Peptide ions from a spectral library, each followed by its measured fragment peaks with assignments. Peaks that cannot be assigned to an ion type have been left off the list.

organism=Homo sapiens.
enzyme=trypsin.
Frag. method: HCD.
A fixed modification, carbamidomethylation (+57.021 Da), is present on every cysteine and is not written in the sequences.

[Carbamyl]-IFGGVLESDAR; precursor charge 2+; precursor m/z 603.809
mz:205.097 int:7 internal-FG
mz:246.155 int:46 y2
mz:262.118 int:26 internal-FGG
mz:304.164 int:18 b2
mz:333.191 int:25 a3
mz:361.185 int:35 b3
mz:418.207 int:30 b4
mz:448.213 int:21 y4
mz:577.255 int:39 y5
mz:690.340 int:93 y6
mz:789.409 int:19 y7
mz:846.428 int:37 b8
mz:903.450 int:100 y9
mz:1050.518 int:83 y10
Certainty: very high, 99%

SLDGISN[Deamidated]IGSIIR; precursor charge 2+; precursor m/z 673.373
mz:173.129 int:49 a2
mz:175.119 int:6 y1
mz:201.124 int:27 b2
mz:229.118 int:2 internal-LD
mz:258.145 int:7 internal-GIS
mz:286.140 int:8 internal-LDG
mz:288.203 int:3 y2
mz:316.151 int:9 b3
mz:355.162 int:10 b4-H2O
mz:373.172 int:18 b4
mz:401.288 int:1 y3
mz:458.263 int:17 a5
mz:468.244 int:6 b5-H2O
mz:486.258 int:4 b5
mz:488.319 int:3 y4
mz:545.342 int:24 y5
mz:555.281 int:2 b6-H2O
mz:573.292 int:1 b6
mz:658.425 int:30 y6
mz:664.365 int:1 precursor-H2O 2+
mz:664.864 int:2 precursor-NH3 2+
mz:773.454 int:20 y7
mz:842.471 int:3 y8-H2O
mz:860.486 int:100 y8
mz:973.571 int:10 y9
mz:1030.587 int:24 y10
mz:1145.620 int:33 y11
Certainty: very high, 99%

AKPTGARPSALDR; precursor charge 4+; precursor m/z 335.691
mz:112.087 int:10 immonium R-NH3
mz:158.092 int:11 y1-NH3
mz:175.119 int:100 y1
mz:200.139 int:29 b2
mz:273.119 int:15 y2-NH3
mz:290.145 int:88 y2
mz:403.229 int:46 y3
mz:443.250 int:9 y8 2+
mz:471.758 int:31 y9 2+
mz:522.280 int:17 y10 2+
mz:570.809 int:12 y11 2+
mz:658.353 int:16 y6
Certainty: very high, 99%